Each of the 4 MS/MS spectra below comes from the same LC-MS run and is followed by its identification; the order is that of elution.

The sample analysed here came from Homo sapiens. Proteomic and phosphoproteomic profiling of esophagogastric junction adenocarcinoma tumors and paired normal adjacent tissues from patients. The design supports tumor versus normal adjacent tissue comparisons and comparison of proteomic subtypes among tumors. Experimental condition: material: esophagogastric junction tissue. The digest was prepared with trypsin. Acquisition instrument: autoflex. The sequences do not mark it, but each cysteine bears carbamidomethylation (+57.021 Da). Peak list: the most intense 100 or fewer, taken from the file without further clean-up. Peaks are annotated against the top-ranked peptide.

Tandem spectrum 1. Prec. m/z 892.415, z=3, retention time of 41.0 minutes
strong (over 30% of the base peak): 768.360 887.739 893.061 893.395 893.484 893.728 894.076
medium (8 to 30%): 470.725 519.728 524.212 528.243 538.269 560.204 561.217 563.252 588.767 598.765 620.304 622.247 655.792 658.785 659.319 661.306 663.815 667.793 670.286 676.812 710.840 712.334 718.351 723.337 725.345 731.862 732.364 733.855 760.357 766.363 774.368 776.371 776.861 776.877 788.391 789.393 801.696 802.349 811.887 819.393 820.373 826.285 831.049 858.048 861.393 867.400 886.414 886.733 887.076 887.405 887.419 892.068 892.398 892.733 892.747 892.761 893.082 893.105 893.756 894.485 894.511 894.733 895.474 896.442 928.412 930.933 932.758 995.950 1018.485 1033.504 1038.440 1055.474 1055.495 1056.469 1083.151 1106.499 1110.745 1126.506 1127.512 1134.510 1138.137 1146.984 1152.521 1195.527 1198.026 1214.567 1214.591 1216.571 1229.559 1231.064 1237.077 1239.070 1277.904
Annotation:
1055.474	y8
528.243	y8 2+
1126.506	y9 +A
663.815	y11 2+ +LS
776.371	y13 2+ +PQ
659.319	b6
760.357	b7 +T
731.862	b13 2+
1038.440	y8-NH3
519.728	y8-NH3 2+
1195.527	y10-H2O
598.765	y10-NH3 2+
1229.559	y21-H2O 2+
1106.499	b10-H2O
723.337	b13-NH3 2+
766.363	b14-H2O 2+
930.933	b17-NH3 2+
732.364	a7
886.414	prec-H2O 3+
886.733	prec-NH3 3+
776.877	y13 2+ M+1
1056.469	y8 M+1
1127.512	y9 M+1
Peptide call: AKPTCTTYNSPQLSAQENFQFDK (confidence 90%)
Monoisotopic mass: 2674.2333 Da; Matched intensity: 20%; Cleavages seen: 7 of 22; Protein's organism: Homo sapiens

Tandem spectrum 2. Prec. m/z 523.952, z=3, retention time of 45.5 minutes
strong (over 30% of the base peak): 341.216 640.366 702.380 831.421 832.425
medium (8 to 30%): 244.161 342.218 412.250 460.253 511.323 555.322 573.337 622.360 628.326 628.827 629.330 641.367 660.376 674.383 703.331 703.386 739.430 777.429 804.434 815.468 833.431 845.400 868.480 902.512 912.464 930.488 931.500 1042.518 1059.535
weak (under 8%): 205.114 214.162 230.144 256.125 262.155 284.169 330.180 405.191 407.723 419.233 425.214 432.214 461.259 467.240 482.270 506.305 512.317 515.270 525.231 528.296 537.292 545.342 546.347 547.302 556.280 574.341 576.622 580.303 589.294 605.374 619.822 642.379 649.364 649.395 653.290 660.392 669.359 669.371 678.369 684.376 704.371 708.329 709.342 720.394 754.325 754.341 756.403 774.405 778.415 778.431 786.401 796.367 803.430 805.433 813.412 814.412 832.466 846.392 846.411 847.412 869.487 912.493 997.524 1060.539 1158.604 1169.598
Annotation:
244.161	y2 +PK
341.216	y3 +P
412.250	y4 +A
511.323	y5 +V
640.366	y6 +E
739.430	y7 +V
868.480	y8 +E
997.524	y9 +E
460.253	b4
573.337	b5 +I
702.380	b6 +E
831.421	b7 +E
930.488	b8 +V
1059.535	b9 +E
1158.604	b10 +V
622.360	y6-H2O
555.322	b5-H2O
684.376	b6-H2O
813.412	b7-H2O
912.493	b8-H2O
1042.518	b9-NH3
545.342	a5
674.383	a6
803.430	a7
703.331	internal PFSIEE
342.218	y3 M+1
461.259	b4 M+1
546.347	a5 M+1
574.341	b5 M+1
641.367	y6 M+1
703.386	b6 M+1
814.412	b7-H2O M+1
832.425	b7 M+1
833.431	b7 M+2
869.487	y8 M+1
1060.539	b9 M+1
Peptide call: KPFSIEEVEVAPPK (confidence 99%)
Monoisotopic mass: 1568.8450 Da; Matched intensity: 61%; Cleavages seen: 9 of 13

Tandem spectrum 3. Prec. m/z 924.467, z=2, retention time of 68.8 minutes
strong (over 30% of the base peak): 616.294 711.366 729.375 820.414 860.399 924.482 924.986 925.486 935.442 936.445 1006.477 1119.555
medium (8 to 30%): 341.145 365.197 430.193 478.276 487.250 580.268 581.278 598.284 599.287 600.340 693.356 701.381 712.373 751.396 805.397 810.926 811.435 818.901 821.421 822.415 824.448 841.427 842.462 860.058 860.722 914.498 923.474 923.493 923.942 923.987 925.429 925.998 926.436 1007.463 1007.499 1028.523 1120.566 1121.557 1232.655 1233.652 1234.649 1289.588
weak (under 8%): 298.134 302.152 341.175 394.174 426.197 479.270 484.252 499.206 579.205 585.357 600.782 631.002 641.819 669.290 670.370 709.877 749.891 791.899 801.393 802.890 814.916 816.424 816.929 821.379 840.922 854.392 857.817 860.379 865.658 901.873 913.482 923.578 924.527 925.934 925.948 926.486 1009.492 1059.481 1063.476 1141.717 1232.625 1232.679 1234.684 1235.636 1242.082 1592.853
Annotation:
820.414	y6
935.442	y7 +D
1006.477	y8 +A
1119.555	y9 +L
1232.655	y10 +L
709.877	y12 2+ +SV
430.193	b4
616.294	b6 +SV
729.375	b7 +L
842.462	b8 +L
1028.523	b10 +AD
751.396	y13-H2O 2+
598.284	b6-H2O
711.366	b7-H2O
824.448	b8-H2O
701.381	a7
712.373	b7-H2O M+1
821.421	y6 M+1
936.445	y7 M+1
1120.566	y9 M+1
1233.652	y10 M+1
1234.649	y10 M+2
Peptide call: EQATSVLLADPCFQLR (confidence 90%)
Monoisotopic mass: 1846.9247 Da; Matched intensity: 38%; Cleavages seen: 6 of 15; Protein's organism: Homo sapiens

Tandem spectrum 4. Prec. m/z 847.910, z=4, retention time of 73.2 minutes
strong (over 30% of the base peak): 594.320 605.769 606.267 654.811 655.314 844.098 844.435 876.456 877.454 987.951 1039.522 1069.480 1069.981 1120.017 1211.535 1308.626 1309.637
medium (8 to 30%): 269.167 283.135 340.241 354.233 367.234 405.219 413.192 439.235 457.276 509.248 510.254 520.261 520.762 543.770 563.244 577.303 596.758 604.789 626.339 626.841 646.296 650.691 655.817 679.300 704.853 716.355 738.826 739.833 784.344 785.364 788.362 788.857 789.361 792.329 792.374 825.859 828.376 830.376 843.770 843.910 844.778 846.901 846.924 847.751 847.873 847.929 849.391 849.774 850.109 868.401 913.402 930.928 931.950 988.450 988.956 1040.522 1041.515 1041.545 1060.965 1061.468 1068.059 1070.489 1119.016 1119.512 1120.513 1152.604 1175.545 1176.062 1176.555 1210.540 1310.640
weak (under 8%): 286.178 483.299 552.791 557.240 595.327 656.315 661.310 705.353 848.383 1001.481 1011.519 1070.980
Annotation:
738.826	y12 2+
788.362	y13 2+ +V
930.928	y16 2+ +GDL
987.951	y17 2+ +N
1069.480	y18 2+ +Y
1119.016	y19 2+ +V
1175.545	y20 2+ +L
594.320	b5
876.456	b8 +PGQ
1039.522	b9 +Y
520.261	b9 2+
1152.604	b10 +L
626.339	b11 2+ +V
1060.965	y18-NH3 2+
1011.519	a9
520.762	b9 2+ M+1
595.327	b5 M+1
626.841	b11 2+ M+1
788.857	y13 2+ M+1
789.361	y13 2+ M+2
877.454	b8 M+1
988.450	y17 2+ M+1
988.956	y17 2+ M+2
1040.522	b9 M+1
1061.468	y18-NH3 2+ M+1
1069.981	y18 2+ M+1
1070.489	y18 2+ M+2
1119.512	y19 2+ M+1
1120.017	y19 2+ M+2
1120.513	y19 2+ M+3
Peptide call: HLLETPGQYLVYNGDLVEYDADHMAQLQR (confidence 90%)
Monoisotopic mass: 3387.6194 Da; Matched intensity: 35%; Cleavages seen: 9 of 28; Protein's organism: Homo sapiens